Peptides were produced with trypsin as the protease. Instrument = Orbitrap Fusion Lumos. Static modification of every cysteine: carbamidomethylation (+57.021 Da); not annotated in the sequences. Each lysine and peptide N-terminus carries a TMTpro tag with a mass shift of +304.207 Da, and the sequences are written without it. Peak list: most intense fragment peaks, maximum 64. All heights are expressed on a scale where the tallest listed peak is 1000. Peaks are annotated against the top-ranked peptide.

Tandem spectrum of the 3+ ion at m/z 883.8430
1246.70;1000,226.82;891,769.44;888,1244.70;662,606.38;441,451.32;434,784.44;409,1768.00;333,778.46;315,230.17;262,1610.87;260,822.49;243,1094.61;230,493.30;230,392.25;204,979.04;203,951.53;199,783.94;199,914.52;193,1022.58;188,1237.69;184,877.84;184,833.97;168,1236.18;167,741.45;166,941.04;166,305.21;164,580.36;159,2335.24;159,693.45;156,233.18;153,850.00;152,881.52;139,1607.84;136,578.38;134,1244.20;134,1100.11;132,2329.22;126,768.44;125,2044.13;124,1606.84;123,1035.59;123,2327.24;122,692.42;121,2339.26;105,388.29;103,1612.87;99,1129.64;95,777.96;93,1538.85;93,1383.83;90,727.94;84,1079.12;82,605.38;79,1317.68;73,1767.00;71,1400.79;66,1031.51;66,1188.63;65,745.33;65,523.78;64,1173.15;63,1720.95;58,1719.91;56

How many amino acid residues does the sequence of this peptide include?
Its length is 15 residues.

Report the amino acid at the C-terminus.
K, lysine.

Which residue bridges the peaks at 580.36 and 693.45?
The gap equals 113.09 and corresponds to leucine or isoleucine (L/I), which has a residue mass of 113.08.

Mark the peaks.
[(451.32, "y1 +K"), (580.36, "y2 +E"), (693.45, "y3 +L"), (822.49, "y4 +E"), (951.53, "y5 +E"), (1383.83, "y6 +K"), (692.42, "y6^2"), (727.94, "y7^2 +A"), (778.46, "y8^2 +T"), (1768.00, "y10 +PD"), (941.04, "y11^2 +L"), (2044.13, "y12 +Y"), (1022.58, "y12^2"), (1079.12, "y13^2 +L"), (1129.64, "y14^2 +T"), (392.25, "b1 +S"), (493.30, "b2 +T"), (606.38, "b3 +L"), (769.44, "b4 +Y"), (1094.61, "b7 +LPD"), (850.00, "b10^2 +TAK"), (914.52, "b11^2 +E"), (979.04, "b12^2 +E"), (1035.59, "b13^2 +L"), (1100.11, "b14^2 +E"), (578.38, "a3"), (741.45, "a4"), (877.84, "p-H2O^3"), (305.21, "intact tag")]

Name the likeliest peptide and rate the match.
STLYLPDTAKEELEK
Confidence: very high